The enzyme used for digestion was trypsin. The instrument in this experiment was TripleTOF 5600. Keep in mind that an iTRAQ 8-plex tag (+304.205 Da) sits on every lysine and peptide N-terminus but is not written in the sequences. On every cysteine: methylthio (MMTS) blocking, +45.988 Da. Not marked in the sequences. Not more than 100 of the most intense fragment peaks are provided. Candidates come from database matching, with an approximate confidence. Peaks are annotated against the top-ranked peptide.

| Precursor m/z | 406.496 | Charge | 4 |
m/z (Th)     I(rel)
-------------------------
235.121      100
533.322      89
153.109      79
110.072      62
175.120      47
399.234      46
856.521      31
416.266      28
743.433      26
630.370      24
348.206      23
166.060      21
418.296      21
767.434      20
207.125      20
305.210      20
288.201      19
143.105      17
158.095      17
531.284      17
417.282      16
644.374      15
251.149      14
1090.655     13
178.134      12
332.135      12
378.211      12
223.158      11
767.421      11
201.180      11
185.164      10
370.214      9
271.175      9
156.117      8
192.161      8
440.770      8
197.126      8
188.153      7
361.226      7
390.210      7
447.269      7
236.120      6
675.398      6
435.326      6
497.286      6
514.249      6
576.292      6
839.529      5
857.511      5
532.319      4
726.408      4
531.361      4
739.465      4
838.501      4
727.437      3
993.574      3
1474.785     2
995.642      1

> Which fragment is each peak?
175.12 y1; 288.20 y2; 416.27 y3; 531.28 y4; 644.37 y5; 743.43 y6; 856.52 y7; 993.57 y8; 1090.66 y9; 418.30 b1; 533.32 b2; 630.37 b3; 767.43 b4; 440.77 b5^2+; 158.10 y1-NH3; 271.18 y2-NH3; 399.23 y3-NH3; 726.41 y6-NH3; 838.50 y7-H2O; 251.15 internal-HL; 447.27 internal-PHLV; 110.07 immonium H; 305.21 cleaved tag

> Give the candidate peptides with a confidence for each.
LDPHLVLDQLR (prob. 0.99)

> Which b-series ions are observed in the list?
b1, b2, b3, b4 and b5.

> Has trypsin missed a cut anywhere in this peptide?
None present.